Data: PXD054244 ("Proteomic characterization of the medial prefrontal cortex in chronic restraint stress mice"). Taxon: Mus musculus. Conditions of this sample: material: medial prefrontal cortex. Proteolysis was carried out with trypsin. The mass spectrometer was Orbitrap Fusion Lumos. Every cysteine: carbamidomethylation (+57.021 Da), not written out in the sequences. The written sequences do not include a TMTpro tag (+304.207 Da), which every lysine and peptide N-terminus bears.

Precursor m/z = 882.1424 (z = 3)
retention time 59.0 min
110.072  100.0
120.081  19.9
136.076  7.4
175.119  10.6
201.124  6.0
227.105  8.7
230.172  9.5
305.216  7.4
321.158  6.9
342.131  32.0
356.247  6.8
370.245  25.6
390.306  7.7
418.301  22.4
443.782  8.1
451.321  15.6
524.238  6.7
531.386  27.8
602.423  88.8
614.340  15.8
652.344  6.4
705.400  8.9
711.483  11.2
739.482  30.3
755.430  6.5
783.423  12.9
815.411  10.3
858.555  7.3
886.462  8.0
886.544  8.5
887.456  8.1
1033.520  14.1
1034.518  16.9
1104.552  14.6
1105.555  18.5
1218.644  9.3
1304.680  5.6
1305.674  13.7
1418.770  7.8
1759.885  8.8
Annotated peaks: 175.119 y1 +R, 652.344 y6, 815.411 y7 +Y, 1033.520 y9 +FA, 1104.552 y10 +A, 1304.680 y12 +SL, 418.301 b1 +I, 531.386 b2 +L, 602.423 b3 +A, 739.482 b4 +H, 370.245 b4²⁺, 886.544 b5 +F, 443.782 b5²⁺, 614.340 b8²⁺ +PED, 321.158 y2-NH3, 1105.555 y20-NH3²⁺, 705.400 b10-H2O²⁺, 390.306 a1, 711.483 a4, 858.555 a5, 201.124 internal LS, 227.105 internal PE, 342.131 internal PED, 110.072 immonium H, 120.081 immonium F, 136.076 immonium Y, 305.216 whole tag, 1034.518 y9 isotope
Match: ILAHFPEDLSLAFAYGSAVYR (prob. 99%)
Mods: only the fixed ones | Chemical formula: C119[13C]7H187N27[15N]2O33 | Calculated monoisotopic mass: 2643.4022 Da | Share of listed intensity explained: 83% | Organism: Mus musculus | Stretches of unproven order: P6-D8, S10-L11, F13-A14, G16-Y20